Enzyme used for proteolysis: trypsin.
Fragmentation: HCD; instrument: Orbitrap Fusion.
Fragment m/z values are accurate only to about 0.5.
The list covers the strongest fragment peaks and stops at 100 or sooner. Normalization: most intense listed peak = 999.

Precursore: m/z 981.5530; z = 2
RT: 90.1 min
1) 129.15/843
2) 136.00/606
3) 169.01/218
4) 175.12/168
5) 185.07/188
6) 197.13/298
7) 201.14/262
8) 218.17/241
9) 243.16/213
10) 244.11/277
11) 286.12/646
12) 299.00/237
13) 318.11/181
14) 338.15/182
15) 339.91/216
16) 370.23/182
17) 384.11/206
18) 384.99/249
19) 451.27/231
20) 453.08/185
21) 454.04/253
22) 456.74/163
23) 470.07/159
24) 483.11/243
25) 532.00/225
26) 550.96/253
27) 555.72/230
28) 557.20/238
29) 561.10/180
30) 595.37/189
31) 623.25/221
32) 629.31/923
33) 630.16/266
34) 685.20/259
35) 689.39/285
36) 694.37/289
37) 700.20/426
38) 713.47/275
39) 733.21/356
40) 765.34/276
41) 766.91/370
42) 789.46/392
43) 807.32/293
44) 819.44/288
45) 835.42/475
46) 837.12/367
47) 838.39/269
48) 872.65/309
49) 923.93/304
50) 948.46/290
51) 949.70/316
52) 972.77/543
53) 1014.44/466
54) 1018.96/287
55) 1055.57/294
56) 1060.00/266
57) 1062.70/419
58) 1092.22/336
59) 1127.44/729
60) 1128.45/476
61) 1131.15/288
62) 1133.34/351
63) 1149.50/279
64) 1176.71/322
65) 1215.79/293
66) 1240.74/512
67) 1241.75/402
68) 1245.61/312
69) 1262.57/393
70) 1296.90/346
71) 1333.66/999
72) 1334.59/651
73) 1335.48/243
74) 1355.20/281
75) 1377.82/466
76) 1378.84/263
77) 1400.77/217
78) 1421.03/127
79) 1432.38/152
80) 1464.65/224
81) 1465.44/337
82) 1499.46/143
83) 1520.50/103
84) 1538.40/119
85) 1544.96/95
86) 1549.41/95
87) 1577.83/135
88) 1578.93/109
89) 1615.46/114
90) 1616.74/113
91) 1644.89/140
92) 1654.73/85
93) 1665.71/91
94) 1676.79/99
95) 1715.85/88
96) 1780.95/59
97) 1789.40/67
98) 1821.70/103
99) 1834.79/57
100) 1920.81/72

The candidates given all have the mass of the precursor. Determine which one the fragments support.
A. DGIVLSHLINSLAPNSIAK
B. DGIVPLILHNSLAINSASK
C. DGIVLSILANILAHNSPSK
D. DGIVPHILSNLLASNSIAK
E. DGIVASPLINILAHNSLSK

Option: A; peptide: DGIVLSHLINSLAPNSIAK. b and y ions matched in the spectrum: 25 for A, 7 for B, 12 for C, 10 for D and 10 for E.

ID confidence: 99%
Interpreted peaks: 218.17 [y2], 629.31 [y6], 700.20 [y7], 1014.44 [y10], 1127.44 [y11], 1240.74 [y12], 1377.82 [y13], 689.39 [y13++], 1464.65 [y14], 733.21 [y14++], 1577.83 [y15], 789.46 [y15++], 1676.79 [y16], 923.93 [y18++], 286.12 [b3], 384.99 [b4], 835.42 [b8], 948.46 [b9], 1062.70 [b10], 1149.50 [b11], 1262.57 [b12], 1333.66 [b13], 1544.96 [b15], 129.15 [y1-H2O], 201.14 [y2-NH3], 557.20 [a6], 694.37 [a7], 532.00 [b10++ or y5], 972.77 [p-H2O++], 630.16 [y6 M+1], 1128.45 [y11 M+1], 1241.75 [y12 M+1], 1334.59 [b13 M+1], 1378.84 [y13 M+1], 1578.93 [y15 M+1]